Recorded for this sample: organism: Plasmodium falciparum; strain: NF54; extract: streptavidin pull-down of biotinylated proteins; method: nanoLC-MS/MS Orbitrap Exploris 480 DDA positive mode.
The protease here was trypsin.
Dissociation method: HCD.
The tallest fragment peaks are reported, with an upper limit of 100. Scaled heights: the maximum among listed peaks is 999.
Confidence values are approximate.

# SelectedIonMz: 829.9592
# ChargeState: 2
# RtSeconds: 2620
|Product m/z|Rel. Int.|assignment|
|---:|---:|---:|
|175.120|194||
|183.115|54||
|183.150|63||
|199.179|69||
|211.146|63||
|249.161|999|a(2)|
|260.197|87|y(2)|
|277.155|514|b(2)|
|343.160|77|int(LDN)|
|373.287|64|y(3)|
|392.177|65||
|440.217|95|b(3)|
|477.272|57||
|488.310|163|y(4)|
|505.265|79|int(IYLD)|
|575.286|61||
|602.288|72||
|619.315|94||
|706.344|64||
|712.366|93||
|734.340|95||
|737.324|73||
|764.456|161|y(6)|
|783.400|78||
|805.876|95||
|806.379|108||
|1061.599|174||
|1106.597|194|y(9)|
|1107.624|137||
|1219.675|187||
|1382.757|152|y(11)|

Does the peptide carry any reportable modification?
Negative.

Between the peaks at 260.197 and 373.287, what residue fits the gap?
The match is leucine or isoleucine (L/I): gap 113.090, residue mass 113.084.

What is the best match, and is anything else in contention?
1) YIYLDNIYIDIIK (99%)

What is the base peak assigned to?
The peak at m/z 249.161 comes from a(2), that is, the first 2 residues (YI), charge 1+, minus CO.

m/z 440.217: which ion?
m/z 440.217, ion b(3), the first 3 residues (YIY), charge 1+.

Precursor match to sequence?
Theoretical m/z = 829.9556, thus error = +4.3 ppm.

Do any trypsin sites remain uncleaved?
No missed cleavages.